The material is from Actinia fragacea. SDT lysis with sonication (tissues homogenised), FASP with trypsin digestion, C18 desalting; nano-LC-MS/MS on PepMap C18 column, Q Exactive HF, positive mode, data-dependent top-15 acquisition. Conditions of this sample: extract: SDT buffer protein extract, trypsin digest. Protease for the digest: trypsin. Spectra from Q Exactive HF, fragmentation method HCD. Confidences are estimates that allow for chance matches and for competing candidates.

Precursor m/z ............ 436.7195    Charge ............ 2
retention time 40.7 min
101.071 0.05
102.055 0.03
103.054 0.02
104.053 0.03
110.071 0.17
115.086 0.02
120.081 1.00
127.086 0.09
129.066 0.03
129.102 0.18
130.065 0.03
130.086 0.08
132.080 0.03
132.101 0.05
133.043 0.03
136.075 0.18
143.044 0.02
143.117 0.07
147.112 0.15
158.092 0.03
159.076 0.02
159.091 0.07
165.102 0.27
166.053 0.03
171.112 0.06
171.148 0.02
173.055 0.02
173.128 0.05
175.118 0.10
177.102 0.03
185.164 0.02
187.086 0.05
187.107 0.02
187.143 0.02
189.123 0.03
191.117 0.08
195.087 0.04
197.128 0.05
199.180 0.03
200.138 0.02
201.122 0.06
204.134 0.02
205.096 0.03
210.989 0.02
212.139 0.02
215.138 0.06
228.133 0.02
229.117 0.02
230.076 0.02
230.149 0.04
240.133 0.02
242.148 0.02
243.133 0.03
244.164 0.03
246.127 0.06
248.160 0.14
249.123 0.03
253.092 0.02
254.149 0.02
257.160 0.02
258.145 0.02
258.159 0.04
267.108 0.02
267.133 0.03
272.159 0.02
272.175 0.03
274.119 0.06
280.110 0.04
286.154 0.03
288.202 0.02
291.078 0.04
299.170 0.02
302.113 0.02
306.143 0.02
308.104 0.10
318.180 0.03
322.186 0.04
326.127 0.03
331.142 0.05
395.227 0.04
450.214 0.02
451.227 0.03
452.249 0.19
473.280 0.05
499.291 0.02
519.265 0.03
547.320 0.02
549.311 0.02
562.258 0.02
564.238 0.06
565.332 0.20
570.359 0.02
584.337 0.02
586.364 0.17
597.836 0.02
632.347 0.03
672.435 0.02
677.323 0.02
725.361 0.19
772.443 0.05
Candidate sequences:
- FC[+57.0215]IGFTK (confidence 0.99)
Modified residues: carbamidomethylation on C2 | Formula: C41H61N9O10S | Calculated monoisotopic mass: 871.4262 Da | Precursor mass error: -2.0 ppm | Matched intensity: 42% | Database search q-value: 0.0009 | From protein: Small ribosomal subunit protein eS1 (LOC116287354, A0A6P8H362) | Protein positions: 137-143 | Observed mass: 871.424 Da | Order taken from the database: none
Peaks accounted for: y_1 (147.112); y_2 (248.160); y_3 (395.227); y_4 (452.249); y_5 (565.332); y_6 (725.361); b_2 (308.104); y_1-H2O (129.102); y_1-NH3 (130.086); y_2-H2O (230.149); y_5-H2O (547.320); a_2 (280.110); internal-GFT (306.143); internal-IGF (318.180); internal-C[+57.0215]IG (331.142); F immonium (120.081); C(cam) immonium (133.043)